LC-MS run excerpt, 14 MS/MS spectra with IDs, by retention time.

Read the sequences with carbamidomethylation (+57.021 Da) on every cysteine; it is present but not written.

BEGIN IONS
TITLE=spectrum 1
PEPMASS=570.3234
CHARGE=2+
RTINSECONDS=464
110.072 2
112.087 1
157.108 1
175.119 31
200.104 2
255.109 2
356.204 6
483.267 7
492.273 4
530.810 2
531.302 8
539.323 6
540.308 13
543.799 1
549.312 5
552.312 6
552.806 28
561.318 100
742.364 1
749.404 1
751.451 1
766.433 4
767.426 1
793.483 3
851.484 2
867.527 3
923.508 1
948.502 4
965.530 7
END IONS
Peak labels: 561.318: prec-H2O 2+ | 175.119: y(1) | 965.530: b(9) | 483.267: b(9) 2+ | 356.204: b(3) | 766.433: y(7)-H2O | 948.502: b(9)-NH3 | 793.483: b(7) | 200.104: b(2) | 112.087: immonium R-NH3 | 157.108: y(1)-H2O
Hits:
- AQRPALRGDR - 0.90
Formula: C46H82N20O14
Protein: Molecular chaperone Hsp18 (Small heat shock protein) (Hsp18, Q0RIJ5)
Position in protein: 69-78

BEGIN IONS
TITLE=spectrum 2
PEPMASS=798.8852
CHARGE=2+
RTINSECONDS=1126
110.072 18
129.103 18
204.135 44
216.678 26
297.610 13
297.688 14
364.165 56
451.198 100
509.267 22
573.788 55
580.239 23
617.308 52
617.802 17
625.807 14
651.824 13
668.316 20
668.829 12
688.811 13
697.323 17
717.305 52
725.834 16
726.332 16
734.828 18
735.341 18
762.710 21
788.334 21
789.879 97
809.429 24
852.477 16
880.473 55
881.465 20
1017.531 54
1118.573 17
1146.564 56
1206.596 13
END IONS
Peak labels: 451.198: y(4) | 789.879: prec-H2O 2+ | 1146.564: b(9) | 364.165: y(3) | 880.473: b(7) | 573.788: b(9) 2+ | 1017.531: b(8) | 717.305: y(6) | 617.308: b(10) 2+ | 204.135: y(2) | 809.429: b(6) | 580.239: y(5) | 509.267: b(8) 2+ | 788.334: y(7) | 110.072: immonium H | 129.103: y(1)-H2O | 1118.573: a(9) | 697.323: b(11) 2+ | 852.477: a(7) | 726.332: b(12) 2+ M+1 | 725.834: b(12) 2+ | 688.811: b(11)-NH3 2+
Hits:
- RLTQFYAHESCGK - 0.99
Formula: C69H105N21O21S
Protein: NADH-quinone oxidoreductase subunit F (nuoF, Q0RRW3)
Position in protein: 331-343

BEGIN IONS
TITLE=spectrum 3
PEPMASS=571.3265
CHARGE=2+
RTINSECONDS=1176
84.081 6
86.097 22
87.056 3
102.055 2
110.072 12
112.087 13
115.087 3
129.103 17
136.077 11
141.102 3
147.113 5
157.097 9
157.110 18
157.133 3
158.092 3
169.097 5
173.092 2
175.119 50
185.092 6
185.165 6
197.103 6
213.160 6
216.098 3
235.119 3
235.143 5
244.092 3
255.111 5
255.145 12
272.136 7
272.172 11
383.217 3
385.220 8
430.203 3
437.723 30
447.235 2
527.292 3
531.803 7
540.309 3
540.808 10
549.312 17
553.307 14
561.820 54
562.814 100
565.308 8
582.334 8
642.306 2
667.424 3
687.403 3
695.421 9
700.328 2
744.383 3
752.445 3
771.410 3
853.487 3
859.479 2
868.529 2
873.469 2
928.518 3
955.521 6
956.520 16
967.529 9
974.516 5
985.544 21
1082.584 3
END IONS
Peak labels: 562.814: prec-NH3 2+ | 175.119: y(1) | 86.097: immonium L/I | 985.544: y(10) | 157.110: y(1)-H2O | 112.087: immonium R-NH3 | 967.529: b(10) | 695.421: b(7) | 565.308: b(6)-NH3 | 582.334: b(6) | 272.136: y(2)-NH3 | 197.103: b(2)-NH3 | 853.487: b(9) | 752.445: b(8) | 928.518: y(9) | 430.203: y(4)-NH3 | 667.424: a(7) | 216.098: internal TN | 158.092: y(1)-NH3 | 87.056: immonium N | 447.235: y(4)
Hits:
- RGPTGIIGTNR - 0.99
Formula: C47H84N18O15
Protein: ferredoxin--NADP(+) reductase (fprA, Q0RKC4)
Position in protein: 369-379

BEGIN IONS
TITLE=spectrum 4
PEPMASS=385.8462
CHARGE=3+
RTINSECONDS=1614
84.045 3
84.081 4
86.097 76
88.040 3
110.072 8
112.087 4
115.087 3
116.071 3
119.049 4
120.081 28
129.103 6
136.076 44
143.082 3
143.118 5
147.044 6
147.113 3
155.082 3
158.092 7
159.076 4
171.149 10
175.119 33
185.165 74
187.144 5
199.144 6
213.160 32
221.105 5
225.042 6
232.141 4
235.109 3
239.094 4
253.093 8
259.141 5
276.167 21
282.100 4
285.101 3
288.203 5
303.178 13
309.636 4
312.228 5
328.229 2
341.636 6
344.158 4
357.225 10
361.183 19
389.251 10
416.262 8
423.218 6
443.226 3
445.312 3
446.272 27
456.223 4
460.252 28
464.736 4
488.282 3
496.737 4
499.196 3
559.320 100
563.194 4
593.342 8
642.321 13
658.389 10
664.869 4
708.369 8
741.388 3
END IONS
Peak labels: 86.097: immonium L/I | 136.076: immonium Y | 175.119: y(1) | 120.081: immonium F | 446.272: y(4) | 276.167: y(2) | 389.251: y(3) | 708.369: y(6) | 593.342: y(5) | 110.072: immonium H | 158.092: y(1)-NH3 | 423.218: y(7) 2+ | 259.141: y(2)-NH3 | 112.087: immonium R-NH3 | 563.194: b(4) | 464.736: y(8)-CH4SO 2+ | 282.100: b(4) 2+ | 496.737: y(8) 2+ | 499.196: b(4)-CH4SO | 88.040: immonium D
Hits:
- YM[Oxidation]HDFGLTR - 0.99
Formula: C51H74N14O15S
Protein: Diterpenoid dioxygenase (ditF, Q0RK23)
Position in protein: 166-174
Likely also present: LVVVGER (2+, m/z 386.24): 213.160: b(2) | 312.228: b(3) | 361.183: y(3) | 460.252: y(4) | 559.320: y(5) | 658.389: y(6)

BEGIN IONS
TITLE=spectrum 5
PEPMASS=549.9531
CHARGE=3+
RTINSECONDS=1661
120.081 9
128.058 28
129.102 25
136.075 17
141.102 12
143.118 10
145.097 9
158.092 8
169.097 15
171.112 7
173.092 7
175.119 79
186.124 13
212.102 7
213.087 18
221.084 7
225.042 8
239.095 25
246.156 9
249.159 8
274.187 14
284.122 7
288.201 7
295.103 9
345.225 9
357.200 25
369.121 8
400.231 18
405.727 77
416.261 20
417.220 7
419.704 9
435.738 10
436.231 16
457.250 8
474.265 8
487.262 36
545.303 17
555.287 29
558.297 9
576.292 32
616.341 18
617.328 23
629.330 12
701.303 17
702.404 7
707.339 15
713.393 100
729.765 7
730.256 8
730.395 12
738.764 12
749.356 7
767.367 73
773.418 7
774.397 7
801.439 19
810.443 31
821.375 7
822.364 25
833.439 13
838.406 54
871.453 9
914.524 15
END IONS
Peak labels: 713.393: y(7) | 175.119: y(1) | 405.727: y(8) 2+ | 767.367: b(7) | 838.406: b(8) | 810.443: y(8) | 555.287: b(5) | 357.200: y(7) 2+ | 213.087: internal PD | 616.341: y(6) | 545.303: y(5) | 169.097: internal AP | 141.102: internal AP-CO | 419.704: b(8) 2+ | 474.265: y(4) | 158.092: y(1)-NH3 | 284.122: internal PDA | 821.375: b(8)-NH3 | 749.356: b(7)-H2O
Hits:
- ARTPEPDAPPAAALDR - 0.99
Formula: C70H114N22O24
Protein: Pyruvate dehydrogenase E1 component, alpha subunit (FRAAL0071, Q0RUI6)
Position in protein: 24-39

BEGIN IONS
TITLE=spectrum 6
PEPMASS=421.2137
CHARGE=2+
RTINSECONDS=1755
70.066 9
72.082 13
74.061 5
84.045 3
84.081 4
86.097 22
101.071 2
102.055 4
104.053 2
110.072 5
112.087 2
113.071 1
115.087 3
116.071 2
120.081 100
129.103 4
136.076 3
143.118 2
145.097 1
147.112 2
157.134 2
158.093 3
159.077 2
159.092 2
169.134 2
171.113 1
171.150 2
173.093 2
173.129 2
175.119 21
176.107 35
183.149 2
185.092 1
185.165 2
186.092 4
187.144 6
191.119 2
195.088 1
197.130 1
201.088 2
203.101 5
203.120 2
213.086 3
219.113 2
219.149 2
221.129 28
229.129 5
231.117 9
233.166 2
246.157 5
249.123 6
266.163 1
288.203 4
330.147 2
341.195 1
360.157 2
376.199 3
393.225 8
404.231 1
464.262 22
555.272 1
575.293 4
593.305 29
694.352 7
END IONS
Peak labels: 120.081: immonium F | 593.305: y(5) | 221.129: a(2) | 464.262: y(4) | 175.119: y(1) | 393.225: y(3) | 694.352: y(6) | 249.123: b(2) | 74.061: immonium T | 229.129: y(2)-NH3 | 246.157: y(2) | 102.055: immonium E | 575.293: y(5)-H2O | 158.093: y(1)-NH3 | 376.199: y(3)-NH3 | 84.045: immonium E-H2O | 112.087: immonium R-NH3 | 219.113: internal AF | 191.119: internal AF-CO | 201.088: internal EA | 360.157: b(3)-H2O | 173.093: internal EA-CO
Hits:
- FTEAFAR - 0.99
Formula: C39H56N10O11
Protein: Alpha-methylacyl-CoA racemase (2-methylacyl-CoA racemase) (FRAAL3468, Q0RK47)
Position in protein: 279-285

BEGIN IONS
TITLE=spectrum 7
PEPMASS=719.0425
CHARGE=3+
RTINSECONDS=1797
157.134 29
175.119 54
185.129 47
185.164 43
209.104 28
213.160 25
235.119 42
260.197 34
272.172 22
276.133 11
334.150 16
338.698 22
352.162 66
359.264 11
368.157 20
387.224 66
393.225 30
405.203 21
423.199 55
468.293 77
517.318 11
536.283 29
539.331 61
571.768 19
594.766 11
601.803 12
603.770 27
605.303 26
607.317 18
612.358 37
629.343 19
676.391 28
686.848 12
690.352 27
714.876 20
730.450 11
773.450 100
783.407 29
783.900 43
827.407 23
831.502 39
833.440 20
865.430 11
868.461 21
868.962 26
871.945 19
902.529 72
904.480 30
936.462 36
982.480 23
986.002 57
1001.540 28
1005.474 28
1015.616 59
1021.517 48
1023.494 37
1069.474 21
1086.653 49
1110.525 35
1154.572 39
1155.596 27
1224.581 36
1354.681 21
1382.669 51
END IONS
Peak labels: 773.450: y(7) | 468.293: y(4) | 387.224: y(7) 2+ | 539.331: y(5) | 986.002: y(18) 2+ | 175.119: y(1) | 1382.669: b(13) | 1021.517: y(19) 2+ | 185.129: b(2) | 235.119: internal PH | 1154.572: b(11) | 936.462: y(17) 2+ | 904.480: y(8) | 157.134: a(2) | 1001.540: y(9) | 676.391: y(6) | 209.104: internal HA | 1155.596: y(11)-H2O | 272.172: y(2) | 338.698: y(6) 2+ | 1354.681: a(13) | 871.945: y(16) 2+
Hits:
- IAVENSRPDATPMPHAPVPR - 0.99
Formula: C93H151N29O28S
Protein: ABM domain-containing protein (FRAAL2473, Q0RMX4)
Position in protein: 226-245
Likely also present: VDHALATGNTVVLK (2+, m/z 719.41): 260.197: y(2) | 352.162: b(3) | 359.264: y(3) | 423.199: b(4) | 536.283: b(5) | 607.317: b(6) | 730.450: y(7) | 902.529: y(9) | 1015.616: y(10) | 1086.653: y(11)

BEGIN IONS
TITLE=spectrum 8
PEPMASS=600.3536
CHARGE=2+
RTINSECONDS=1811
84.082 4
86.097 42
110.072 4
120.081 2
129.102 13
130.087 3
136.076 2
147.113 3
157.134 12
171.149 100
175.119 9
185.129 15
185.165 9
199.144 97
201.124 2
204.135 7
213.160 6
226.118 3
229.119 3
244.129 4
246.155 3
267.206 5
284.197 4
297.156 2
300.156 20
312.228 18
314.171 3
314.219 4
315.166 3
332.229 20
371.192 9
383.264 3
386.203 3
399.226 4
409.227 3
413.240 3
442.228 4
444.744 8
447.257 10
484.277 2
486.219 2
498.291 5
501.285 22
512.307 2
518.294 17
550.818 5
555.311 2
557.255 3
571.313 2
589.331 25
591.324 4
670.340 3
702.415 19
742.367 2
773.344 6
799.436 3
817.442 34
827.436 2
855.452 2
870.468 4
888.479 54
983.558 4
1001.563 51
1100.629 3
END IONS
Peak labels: 171.149: a(2) | 199.144: b(2) | 888.479: y(9) | 1001.563: y(10) | 86.097: immonium L/I | 817.442: y(8) | 589.331: y(6) | 501.285: y(10) 2+ | 332.229: y(3) | 300.156: internal IAD | 702.415: y(7) | 312.228: b(3) | 518.294: y(5) | 185.129: internal IA | 129.102: y(1)-H2O | 157.134: internal IA-CO | 447.257: y(4) | 371.192: internal ADLA | 185.165: internal VI-CO | 444.744: y(9) 2+ | 204.135: y(2) | 213.160: internal VI | 498.291: b(5) | 550.818: y(11) 2+ | 870.468: y(9)-H2O | 399.226: internal VIAD | 84.082: immonium K-NH3 | 983.558: y(10)-H2O | 284.197: internal VIA | 244.129: internal DK | 314.219: y(3)-H2O | 799.436: y(8)-H2O | 1100.629: y(11) | 147.113: y(1) | 409.227: y(8) 2+ | 383.264: b(4) | 315.166: internal ADK | 413.240: internal IADL | 386.203: internal AADK | 229.119: internal DL | 130.087: y(1)-NH3 | 201.124: internal DL-CO
Hits:
- VVIADLAADKGK - 0.99
Formula: C53H94N14O17
Protein: 3-hydroxyacyl-CoA dehydrogenase (FRAAL3974, Q0RIQ1)
Position in protein: 11-22

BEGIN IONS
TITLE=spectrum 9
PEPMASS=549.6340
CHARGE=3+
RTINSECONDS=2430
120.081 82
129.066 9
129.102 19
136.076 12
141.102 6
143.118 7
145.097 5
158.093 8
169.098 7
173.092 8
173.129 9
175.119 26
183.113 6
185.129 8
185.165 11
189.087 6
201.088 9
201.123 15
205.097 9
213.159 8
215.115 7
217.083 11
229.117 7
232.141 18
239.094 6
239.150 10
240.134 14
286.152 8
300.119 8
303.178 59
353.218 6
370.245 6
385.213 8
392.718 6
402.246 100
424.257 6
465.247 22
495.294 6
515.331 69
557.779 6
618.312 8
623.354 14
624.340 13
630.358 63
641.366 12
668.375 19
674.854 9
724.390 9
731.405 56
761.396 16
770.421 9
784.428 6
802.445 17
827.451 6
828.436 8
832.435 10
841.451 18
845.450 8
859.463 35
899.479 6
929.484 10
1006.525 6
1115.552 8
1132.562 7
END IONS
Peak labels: 402.246: y(4) | 120.081: b(2)-H2O 2+ | 515.331: y(5) | 630.358: y(6) | 303.178: y(3) | 731.405: y(7) | 859.463: y(9) | 175.119: y(1) | 232.141: y(2) | 841.451: y(9)-H2O | 802.445: y(8) | 201.123: internal DI-CO | 240.134: b(2)-NH3 | 623.354: b(6)-H2O | 624.340: b(6)-NH3 | 641.366: b(6) | 217.083: internal TD | 185.165: internal IV-CO | 239.150: b(2)-H2O | 770.421: b(7)-H2O | 129.066: internal GA | 201.088: internal AE | 205.097: internal FG | 173.092: internal AT | 185.129: internal LA | 286.152: y(3)-NH3 | 845.450: b(8) | 158.093: y(1)-NH3 | 213.159: internal IV | 215.115: y(2)-NH3 | 229.117: internal DI | 1132.562: b(11) | 495.294: b(5)-NH3 | 557.779: b(11)-H2O 2+ | 784.428: y(8)-H2O | 353.218: b(3)-NH3 | 392.718: y(8)-H2O 2+ | 424.257: b(4)-NH3 | 370.245: b(3) | 189.087: internal TD-CO | 1006.525: y(10) | 145.097: internal AT-CO
Hits:
- QKLAAEFGATDIVAGR - 0.99
Formula: C72H119N21O23
Protein: Zn-containing alcohol dehydrogenase (FRAAL4829, Q0RGB8)
Position in protein: 210-225

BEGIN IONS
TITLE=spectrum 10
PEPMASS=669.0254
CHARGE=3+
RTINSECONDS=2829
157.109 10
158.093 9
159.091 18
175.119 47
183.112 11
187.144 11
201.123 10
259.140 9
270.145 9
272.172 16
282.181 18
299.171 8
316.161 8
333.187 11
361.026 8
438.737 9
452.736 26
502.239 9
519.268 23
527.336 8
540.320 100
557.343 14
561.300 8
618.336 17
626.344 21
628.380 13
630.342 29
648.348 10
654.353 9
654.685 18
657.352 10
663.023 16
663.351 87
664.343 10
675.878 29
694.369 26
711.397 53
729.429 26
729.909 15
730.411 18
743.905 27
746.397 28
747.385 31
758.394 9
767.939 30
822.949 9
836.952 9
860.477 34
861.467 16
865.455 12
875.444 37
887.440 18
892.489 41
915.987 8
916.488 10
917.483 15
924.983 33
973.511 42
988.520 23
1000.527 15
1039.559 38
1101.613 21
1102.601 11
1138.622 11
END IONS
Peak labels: 663.351: prec-NH3 3+ | 175.119: y(1) | 875.444: y(7) | 924.983: y(15) 2+ | 630.342: b(10) 2+ | 746.397: y(6) | 743.905: b(12) 2+ | 452.736: b(7) 2+ | 694.369: b(11) 2+ | 988.520: y(8) | 519.268: y(4) | 1101.613: y(9) | 887.440: b(7)-NH3 | 159.091: immonium W | 618.336: y(5) | 663.023: prec-H2O 3+ | 1000.527: b(8)-NH3 | 865.455: b(14) 2+ | 333.187: y(3) | 916.488: b(15) 2+ M+1 | 157.109: y(1)-H2O | 158.093: y(1)-NH3 | 836.952: b(13) 2+ | 502.239: y(4)-NH3 | 758.394: y(12) 2+ | 259.140: y(2)-NH3 | 316.161: y(3)-NH3 | 915.987: b(15) 2+
Hits:
- RVFSREELLEQVWGTR - 0.99
Formula: C89H141N27O26
Protein: Two-component system response regulator (FRAAL6583, Q0RBI0)
Position in protein: 148-163
Likely also present: VTVFYTAPTAIR (2+, m/z 669.87): 201.123: b(2) | 557.343: y(5) | 628.380: y(6) | 729.429: y(7) | 892.489: y(8) | 1039.559: y(9) | 1138.622: y(10)

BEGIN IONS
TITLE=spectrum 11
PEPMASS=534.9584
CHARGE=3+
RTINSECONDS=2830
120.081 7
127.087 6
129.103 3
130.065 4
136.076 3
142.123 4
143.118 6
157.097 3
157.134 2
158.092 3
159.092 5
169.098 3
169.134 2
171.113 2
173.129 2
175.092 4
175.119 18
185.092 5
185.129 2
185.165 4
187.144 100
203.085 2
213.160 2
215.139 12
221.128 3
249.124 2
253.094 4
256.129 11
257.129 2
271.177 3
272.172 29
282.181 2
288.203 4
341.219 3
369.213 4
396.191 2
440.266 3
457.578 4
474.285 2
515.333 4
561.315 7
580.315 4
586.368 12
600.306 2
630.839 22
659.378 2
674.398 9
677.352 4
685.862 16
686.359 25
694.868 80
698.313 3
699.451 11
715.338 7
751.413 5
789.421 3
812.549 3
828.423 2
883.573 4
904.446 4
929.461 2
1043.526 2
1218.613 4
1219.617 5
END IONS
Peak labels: 187.144: a(2) | 694.868: y(11) 2+ | 686.359: y(11)-NH3 2+ | 630.839: y(10) 2+ | 175.119: y(1) | 685.862: y(11)-H2O 2+ | 215.139: b(2) | 674.398: y(5) | 561.315: y(4) | 751.413: y(12) 2+ | 159.092: immonium W | 288.203: y(2) | 580.315: y(9) 2+ | 904.446: y(7) | 789.421: y(6) | 158.092: y(1)-NH3 | 271.177: y(2)-NH3 | 474.285: y(3) | 1043.526: y(8)-NH3 | 929.461: b(8)
Hits:
- TIQTVRDDISWLR - 0.99
Formula: C70H115N21O22
Protein: Integral membrane protein (FRAAL6563, Q0RBJ8)
Position in protein: 105-117
Likely also present: SPALIAVVAAR (2+, m/z 534.33): 185.092: b(2) | 256.129: b(3) | 369.213: b(4) | 515.333: y(5) | 586.368: y(6) | 699.451: y(7) | 883.573: y(9)

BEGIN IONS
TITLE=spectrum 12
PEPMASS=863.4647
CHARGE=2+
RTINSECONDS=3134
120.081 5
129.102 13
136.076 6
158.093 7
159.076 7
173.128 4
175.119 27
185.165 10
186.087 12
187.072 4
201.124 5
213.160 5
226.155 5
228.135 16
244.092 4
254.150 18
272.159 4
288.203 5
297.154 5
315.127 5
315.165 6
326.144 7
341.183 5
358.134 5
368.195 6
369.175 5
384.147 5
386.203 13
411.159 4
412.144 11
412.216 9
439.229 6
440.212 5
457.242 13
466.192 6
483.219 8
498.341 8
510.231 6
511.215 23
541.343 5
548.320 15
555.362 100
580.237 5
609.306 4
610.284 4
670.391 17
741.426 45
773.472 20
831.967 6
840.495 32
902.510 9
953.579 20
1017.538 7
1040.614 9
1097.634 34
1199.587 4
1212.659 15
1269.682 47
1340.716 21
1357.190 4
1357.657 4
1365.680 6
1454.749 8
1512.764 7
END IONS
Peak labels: 555.362: y(5) | 1269.682: y(13) | 741.426: y(7) | 1097.634: y(11) | 840.495: y(8) | 175.119: y(1) | 1340.716: y(14) | 953.579: y(9) | 254.150: b(3)-H2O | 670.391: y(6) | 228.135: internal LN | 1212.659: y(12) | 386.203: b(4) | 457.242: b(5) | 186.087: internal NA | 185.165: internal LV-CO | 1040.614: y(10) | 1454.749: y(15) | 498.341: y(4) | 158.093: y(1)-NH3 | 159.076: b(2) | 368.195: b(4)-H2O | 315.165: internal SLN | 439.229: b(5)-H2O | 369.175: b(4)-NH3 | 213.160: internal LV | 288.203: y(2) | 297.154: internal SLN-H2O | 440.212: b(5)-NH3 | 358.134: internal NAGD | 201.124: internal SL | 173.128: internal SL-CO | 272.159: b(3) | 244.092: internal AGD | 187.072: internal AD
Hits:
- ASLNAGDGSLVADGPLLR - 0.90
Formula: C73H124N22O26
Protein: Phosphoenolpyruvate carboxylase (argE, Q0RT35)
Position in protein: 434-451

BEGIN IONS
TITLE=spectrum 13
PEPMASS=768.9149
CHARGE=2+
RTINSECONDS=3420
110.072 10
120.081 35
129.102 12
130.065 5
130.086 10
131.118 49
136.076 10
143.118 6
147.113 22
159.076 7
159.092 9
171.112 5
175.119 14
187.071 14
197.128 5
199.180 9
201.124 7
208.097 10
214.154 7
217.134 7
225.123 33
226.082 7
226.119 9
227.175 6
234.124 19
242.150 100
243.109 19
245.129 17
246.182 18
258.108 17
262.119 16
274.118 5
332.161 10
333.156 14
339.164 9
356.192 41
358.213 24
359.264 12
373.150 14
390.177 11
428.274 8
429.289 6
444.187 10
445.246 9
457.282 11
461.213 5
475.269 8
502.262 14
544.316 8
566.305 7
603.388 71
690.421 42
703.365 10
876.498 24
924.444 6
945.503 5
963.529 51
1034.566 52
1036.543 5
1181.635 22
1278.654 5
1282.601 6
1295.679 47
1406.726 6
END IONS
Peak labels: 242.150: b(2) | 603.388: y(5) | 1034.566: y(9) | 963.529: y(8) | 1295.679: y(11) | 690.421: y(6) | 356.192: b(3) | 120.081: immonium F | 225.123: b(2)-NH3 | 358.213: internal PFL | 876.498: y(7) | 1181.635: y(10) | 147.113: y(1) | 243.109: internal QN | 234.124: internal NF-CO | 246.182: y(2) | 245.129: internal PF | 262.119: internal NF | 333.156: internal NFA | 359.264: y(3) | 129.102: y(1)-H2O | 457.282: internal PFLV | 390.177: internal QNF | 130.086: y(1)-NH3 | 703.365: y(12)-H2O 2+ | 332.161: internal SPF | 159.092: immonium W | 445.246: internal SPFL | 339.164: b(3)-NH3 | 217.134: internal PF-CO | 159.076: internal AS | 214.154: a(2) | 1278.654: y(11)-NH3 | 461.213: internal QNFA | 274.118: internal SW
Hits:
- IQNFASWSPFLVK - 0.99
Formula: C75H109N17O18
Protein: Adrenodoxin reductase (FRAAL2849, Q0RLW0)
Position in protein: 345-357

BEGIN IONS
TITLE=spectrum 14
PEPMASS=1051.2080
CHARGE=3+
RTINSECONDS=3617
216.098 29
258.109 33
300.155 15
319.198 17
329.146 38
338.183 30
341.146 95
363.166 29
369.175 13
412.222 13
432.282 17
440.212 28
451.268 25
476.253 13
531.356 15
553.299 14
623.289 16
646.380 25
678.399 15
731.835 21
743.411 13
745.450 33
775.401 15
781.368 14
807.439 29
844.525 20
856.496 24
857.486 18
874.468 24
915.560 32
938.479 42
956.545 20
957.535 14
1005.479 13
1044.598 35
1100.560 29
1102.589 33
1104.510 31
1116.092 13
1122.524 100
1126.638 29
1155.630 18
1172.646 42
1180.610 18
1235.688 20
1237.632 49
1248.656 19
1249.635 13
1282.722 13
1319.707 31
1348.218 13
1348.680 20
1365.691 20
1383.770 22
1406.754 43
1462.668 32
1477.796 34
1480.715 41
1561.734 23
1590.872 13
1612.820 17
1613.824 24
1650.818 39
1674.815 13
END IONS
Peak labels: 1122.524: b(10) | 341.146: internal PAGD | 1406.754: y(13) | 1172.646: y(11) | 329.146: internal QEA | 1044.598: y(10) | 1477.796: y(14) | 745.450: y(7) | 1462.668: b(14) | 915.560: y(9) | 1319.707: y(12) | 1104.510: b(10)-H2O | 363.166: internal SFQ | 440.212: internal PAGDV | 646.380: y(6) | 1561.734: b(15) | 731.835: b(14) 2+ | 844.525: y(8) | 1155.630: y(11)-NH3 | 319.198: y(3) | 432.282: y(4) | 623.289: b(5) | 531.356: y(5) | 300.155: internal VEA | 781.368: b(15) 2+ | 553.299: internal PAGDVI | 1590.872: y(15) | 1674.815: b(16)
Hits:
- WVEAHPDSTVPAGDVIASFQEAVVDVLTAK - 0.99
Formula: C142H219N35O46
Protein: tRNA N6-adenosine threonylcarbamoyltransferase (tsaD, Q0RM11)
Position in protein: 230-259

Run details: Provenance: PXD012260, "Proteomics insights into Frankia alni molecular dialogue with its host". The origin of the sample is Frankia alni ACN14a. Conditions of this sample: strain: ACN14a. Enzyme: trypsin. For these measurements the instrument was Q Exactive.